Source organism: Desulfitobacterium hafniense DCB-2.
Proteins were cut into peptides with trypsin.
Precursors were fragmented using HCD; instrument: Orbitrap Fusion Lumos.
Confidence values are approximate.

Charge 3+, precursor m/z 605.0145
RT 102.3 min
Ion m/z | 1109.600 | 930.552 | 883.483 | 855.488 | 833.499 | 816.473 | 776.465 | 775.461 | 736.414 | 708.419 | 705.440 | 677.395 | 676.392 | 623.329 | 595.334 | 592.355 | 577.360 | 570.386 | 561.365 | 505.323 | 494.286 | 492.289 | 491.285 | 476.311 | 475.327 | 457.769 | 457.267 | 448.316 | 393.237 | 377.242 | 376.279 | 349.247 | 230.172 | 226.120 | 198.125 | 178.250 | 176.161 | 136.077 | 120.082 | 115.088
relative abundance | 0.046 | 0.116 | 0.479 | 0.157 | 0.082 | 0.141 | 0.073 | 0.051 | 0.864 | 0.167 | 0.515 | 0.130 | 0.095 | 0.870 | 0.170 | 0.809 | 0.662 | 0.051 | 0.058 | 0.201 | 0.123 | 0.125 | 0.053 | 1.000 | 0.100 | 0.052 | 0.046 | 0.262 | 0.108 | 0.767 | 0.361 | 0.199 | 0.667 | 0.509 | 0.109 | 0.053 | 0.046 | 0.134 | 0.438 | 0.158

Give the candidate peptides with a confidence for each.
{"(+229.16)-YTELFPQISEK(+229.16)": 0.99}

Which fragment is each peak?
mz,ion
623.329,b3
736.414,b4
592.355,y3
230.172,cleaved tag
705.440,y4
226.120,PQ internal
883.483,b5
120.082,F immonium
376.279,y1
505.323,y2
595.334,a3
708.419,a4
855.488,a5
816.473,y5-NH3
136.077,Y immonium
494.286,b2
930.552,y6
198.125,PQ-CO internal
393.237,b1
833.499,y5
457.769,y6-NH3++ M+1
457.267,y6-NH3++

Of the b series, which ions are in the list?
b1, b2, b3, b4 and b5.

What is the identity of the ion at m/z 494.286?
That's b2 at m/z 494.286, in other words the first 2 residues (YT), charge 1+.

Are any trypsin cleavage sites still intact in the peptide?
The peptide contains none.

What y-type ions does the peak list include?
y1, y2, y3, y4, y5 and y6.